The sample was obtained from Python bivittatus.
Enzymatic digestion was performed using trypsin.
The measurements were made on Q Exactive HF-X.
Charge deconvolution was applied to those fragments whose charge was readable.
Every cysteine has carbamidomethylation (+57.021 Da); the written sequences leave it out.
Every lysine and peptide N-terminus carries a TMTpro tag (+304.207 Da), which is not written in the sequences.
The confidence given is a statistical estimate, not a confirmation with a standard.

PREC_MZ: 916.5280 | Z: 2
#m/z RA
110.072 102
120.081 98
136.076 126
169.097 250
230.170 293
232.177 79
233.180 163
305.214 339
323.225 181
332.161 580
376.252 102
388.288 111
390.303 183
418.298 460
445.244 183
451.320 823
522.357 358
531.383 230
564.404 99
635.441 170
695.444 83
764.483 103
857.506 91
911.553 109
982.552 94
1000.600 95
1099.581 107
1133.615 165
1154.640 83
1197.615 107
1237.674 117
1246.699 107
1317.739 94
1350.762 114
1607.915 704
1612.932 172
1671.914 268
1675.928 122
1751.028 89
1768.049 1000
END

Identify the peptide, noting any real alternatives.
LLM[Oxidation]NEFELAK
ID confidence: confident

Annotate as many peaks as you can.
{"451.320": "y1 +K", "522.357": "y2 +A", "635.441": "y3 +L", "764.483": "y4 +E", "911.553": "y5 +F", "1154.640": "y7 +NE", "418.298": "b1 +L", "531.383": "b2 +L", "1197.615": "b7", "1237.674": "y8-CH4SO", "1350.762": "y9-CH4SO", "857.506": "b5-CH4SO", "1133.615": "b7-CH4SO", "1246.699": "b8-CH4SO", "1317.739": "b9-CH4SO", "390.303": "a1", "120.081": "immonium F", "305.214": "tag ion"}

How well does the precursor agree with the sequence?
+0.2 ppm, based on a calculated m/z of 916.5278.

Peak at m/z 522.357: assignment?
Identity of m/z 522.357: y2 - the last 2 residues (AK), charge 1+.